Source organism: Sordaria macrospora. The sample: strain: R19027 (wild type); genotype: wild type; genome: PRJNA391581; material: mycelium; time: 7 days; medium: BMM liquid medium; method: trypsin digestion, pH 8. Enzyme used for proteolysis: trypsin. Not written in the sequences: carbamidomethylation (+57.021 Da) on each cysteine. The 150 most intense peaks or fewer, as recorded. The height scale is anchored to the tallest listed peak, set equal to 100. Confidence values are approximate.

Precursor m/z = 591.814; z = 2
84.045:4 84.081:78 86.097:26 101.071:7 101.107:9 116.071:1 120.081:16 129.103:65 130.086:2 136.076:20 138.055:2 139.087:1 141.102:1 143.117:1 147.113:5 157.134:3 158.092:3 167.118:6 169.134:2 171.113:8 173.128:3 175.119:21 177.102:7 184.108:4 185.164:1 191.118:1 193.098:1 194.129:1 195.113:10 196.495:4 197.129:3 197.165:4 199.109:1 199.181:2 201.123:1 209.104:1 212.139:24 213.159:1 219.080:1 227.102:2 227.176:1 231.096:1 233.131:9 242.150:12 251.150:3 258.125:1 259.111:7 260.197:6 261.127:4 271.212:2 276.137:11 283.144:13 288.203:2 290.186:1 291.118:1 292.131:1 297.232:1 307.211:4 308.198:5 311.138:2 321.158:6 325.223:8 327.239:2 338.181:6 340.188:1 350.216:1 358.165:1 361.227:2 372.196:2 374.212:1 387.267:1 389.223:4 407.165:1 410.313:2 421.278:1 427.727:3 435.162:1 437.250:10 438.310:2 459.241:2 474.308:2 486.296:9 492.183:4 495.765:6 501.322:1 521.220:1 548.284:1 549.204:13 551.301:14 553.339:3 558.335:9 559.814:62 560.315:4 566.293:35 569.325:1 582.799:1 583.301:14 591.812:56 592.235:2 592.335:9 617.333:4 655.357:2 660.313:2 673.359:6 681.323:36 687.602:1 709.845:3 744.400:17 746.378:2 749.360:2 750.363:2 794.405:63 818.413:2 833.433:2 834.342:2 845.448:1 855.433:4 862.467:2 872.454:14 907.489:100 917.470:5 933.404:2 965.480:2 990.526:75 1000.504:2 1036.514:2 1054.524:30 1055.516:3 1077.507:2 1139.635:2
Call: KM[Oxidation]ILDEVYR
P(correct): 99%
Modified residues: oxidation on M2; Molecular formula: C52H87N13O16S; Calculated mass: 1181.6114 Da; Matched intensity: 66%; Species: Sordaria macrospora; Measured neutral mass: 1181.613 Da
Fragment ions: {"84.045": "immonium E-H2O", "84.081": "immonium K-NH3", "86.097": "immonium L/I", "101.107": "a1", "136.076": "immonium Y", "158.092": "y1-NH3", "175.119": "y1", "199.181": "IL-CO internal", "212.139": "b2-CH4SO", "227.176": "IL internal", "233.131": "M[Oxidation]I-CO internal", "258.125": "b2-H2O", "259.111": "b2-NH3", "261.127": "M[Oxidation]I internal", "276.137": "b2", "321.158": "y2-NH3", "325.223": "b3-CH4SO", "338.181": "y2", "361.227": "a3", "372.196": "b3-NH3", "374.212": "M[Oxidation]IL internal", "389.223": "b3", "437.250": "y3", "438.310": "b4-CH4SO", "548.284": "y4-H2O", "559.814": "precursor-CH4SO^2", "560.315": "precursor-CH4SO^2 13C", "566.293": "y4", "583.301": "precursor-NH3^2", "591.812": "precursor^2", "617.333": "b5", "681.323": "y5", "746.378": "b6", "794.405": "y6", "845.448": "b7", "907.489": "y7", "990.526": "y8-CH4SO", "1036.514": "y8-H2O", "1054.524": "y8"}